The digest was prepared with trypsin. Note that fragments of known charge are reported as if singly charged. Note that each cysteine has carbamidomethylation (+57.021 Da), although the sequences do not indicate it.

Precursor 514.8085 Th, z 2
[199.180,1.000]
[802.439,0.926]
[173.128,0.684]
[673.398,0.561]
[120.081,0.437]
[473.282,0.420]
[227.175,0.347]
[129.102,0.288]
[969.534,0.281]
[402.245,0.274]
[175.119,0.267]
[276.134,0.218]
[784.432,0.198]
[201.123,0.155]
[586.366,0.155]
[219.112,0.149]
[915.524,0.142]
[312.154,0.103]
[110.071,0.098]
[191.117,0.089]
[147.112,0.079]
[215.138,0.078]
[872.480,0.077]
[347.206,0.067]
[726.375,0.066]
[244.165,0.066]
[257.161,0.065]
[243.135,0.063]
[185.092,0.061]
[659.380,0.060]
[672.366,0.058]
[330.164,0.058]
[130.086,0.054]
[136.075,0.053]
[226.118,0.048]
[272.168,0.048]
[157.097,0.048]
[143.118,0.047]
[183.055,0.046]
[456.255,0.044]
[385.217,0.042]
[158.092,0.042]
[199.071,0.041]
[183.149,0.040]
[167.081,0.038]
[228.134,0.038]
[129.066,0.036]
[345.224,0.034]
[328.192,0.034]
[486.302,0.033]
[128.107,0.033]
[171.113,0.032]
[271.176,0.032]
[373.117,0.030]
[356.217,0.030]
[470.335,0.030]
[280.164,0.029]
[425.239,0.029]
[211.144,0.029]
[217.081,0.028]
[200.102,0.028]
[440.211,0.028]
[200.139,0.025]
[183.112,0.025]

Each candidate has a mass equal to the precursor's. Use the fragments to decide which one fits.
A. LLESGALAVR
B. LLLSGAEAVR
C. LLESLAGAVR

Option C.

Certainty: almost certain
Annotated peaks: int. AG 129.066, int. AV-CO 143.118, y1-NH3 158.092, int. AV 171.113, int. SL-CO 173.128, y1 175.119, int. SL-H2O 183.112, int. ES-H2O 199.071, a2 199.180, int. AGA 200.102, int. SL 201.123, int. LE-CO 215.138, int. ES 217.081, b2 227.175, int. GAV 228.134, int. LE 243.135, y2-NH3 257.161, int. LES-H2O 312.154, int. LES 330.164, y3 345.224, b3 356.217, y4-NH3 385.217, y4 402.245, b4-H2O 425.239, y5-NH3 456.255, y5 473.282, y6 586.366, y7 673.398, y8-H2O 784.432, y8 802.439, y9 915.524